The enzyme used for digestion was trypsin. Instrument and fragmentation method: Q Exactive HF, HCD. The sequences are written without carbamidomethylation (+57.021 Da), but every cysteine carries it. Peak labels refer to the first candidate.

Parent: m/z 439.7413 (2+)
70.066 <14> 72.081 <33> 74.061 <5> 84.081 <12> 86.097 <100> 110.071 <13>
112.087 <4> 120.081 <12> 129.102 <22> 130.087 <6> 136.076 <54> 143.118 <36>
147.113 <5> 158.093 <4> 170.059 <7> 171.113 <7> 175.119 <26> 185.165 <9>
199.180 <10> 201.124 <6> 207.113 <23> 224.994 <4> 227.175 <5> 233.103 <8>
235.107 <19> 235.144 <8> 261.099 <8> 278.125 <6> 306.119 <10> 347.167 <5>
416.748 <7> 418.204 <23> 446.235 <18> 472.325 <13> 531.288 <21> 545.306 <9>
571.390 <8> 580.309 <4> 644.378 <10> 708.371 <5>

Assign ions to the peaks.
86.097: immonium L/I | 112.087: immonium R-NH3 | 136.076: immonium Y | 143.118: int(IG-CO) | 158.093: y1-NH3 | 171.113: int(IG) | 175.119: y1 | 199.180: int(II-CO) | 207.113: a2 | 227.175: int(II) | 235.107: b2 | 418.204: y4 | 531.288: y5 | 644.378: y6

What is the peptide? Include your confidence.
YAIIGGER, good, 85%; else anything else, speculative, 15%

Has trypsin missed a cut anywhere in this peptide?
Zero.